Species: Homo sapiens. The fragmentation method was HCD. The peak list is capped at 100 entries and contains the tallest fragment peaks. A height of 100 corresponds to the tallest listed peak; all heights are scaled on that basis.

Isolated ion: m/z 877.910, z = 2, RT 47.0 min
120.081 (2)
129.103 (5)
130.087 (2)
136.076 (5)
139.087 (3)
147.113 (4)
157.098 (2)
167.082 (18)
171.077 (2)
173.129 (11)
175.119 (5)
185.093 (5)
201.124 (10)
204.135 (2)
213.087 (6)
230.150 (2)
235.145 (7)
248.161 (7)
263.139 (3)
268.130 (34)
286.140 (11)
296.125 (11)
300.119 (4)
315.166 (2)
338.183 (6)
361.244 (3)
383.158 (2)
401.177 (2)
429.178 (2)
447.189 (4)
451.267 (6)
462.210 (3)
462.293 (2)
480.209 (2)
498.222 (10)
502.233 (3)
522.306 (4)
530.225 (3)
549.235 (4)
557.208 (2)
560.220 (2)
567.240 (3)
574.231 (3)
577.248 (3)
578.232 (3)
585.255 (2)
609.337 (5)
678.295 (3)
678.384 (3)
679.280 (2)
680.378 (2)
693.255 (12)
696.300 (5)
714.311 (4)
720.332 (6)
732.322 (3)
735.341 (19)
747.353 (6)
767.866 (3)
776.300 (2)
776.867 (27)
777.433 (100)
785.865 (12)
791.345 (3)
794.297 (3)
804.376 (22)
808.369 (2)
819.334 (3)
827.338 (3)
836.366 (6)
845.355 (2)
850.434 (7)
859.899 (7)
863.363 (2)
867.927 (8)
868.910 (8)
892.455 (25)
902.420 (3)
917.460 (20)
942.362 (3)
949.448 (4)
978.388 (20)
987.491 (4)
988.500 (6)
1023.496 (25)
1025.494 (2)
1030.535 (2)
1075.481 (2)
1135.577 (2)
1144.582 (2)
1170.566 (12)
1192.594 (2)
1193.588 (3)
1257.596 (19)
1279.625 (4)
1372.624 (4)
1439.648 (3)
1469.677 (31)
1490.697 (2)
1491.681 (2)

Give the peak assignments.
y(1) +R: 175.119
y(2) +Y: 338.183
y(3) +L: 451.267
y(4) +A: 522.306
y(5) +S: 609.337
y(6) +A: 680.378
y(7) +P: 777.433
y(8) +D: 892.455
y(9) +M: 1023.496
y(10) +F: 1170.566
y(11) +S: 1257.596
y(12) +D: 1372.624
y(13) +P: 1469.677
y(13) 2+: 735.341
y(14) 2+ +T: 785.865
b(2) +PS: 185.093
b(3) +T: 286.140
b(5) +PD: 498.222
b(6) +S: 585.255
b(7) +F: 732.322
b(8) +M: 863.363
b(9) +D: 978.388
y(14)-H2O 2+: 776.867
b(2)-H2O: 167.082
b(3)-H2O: 268.130
b(5)-H2O: 480.209
b(6)-H2O: 567.240
b(7)-H2O: 714.311
b(8)-H2O: 845.355
a(2): 157.098
parent-H2O 2+: 868.910
internal PD: 213.087
internal PDS: 300.119
internal PDSF: 447.189
internal PDSFM: 578.232
internal PDSFMD: 693.255
imm. F: 120.081
imm. Y: 136.076

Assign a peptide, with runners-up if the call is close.
PSTPDSFMDPASALYR
Confidence: 99%

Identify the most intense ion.
The annotation at m/z 777.433 is y(7), which stands for the last 7 residues (PASALYR), charge 1+.

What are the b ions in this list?
b2, b3, b5, b6, b7, b8 and b9.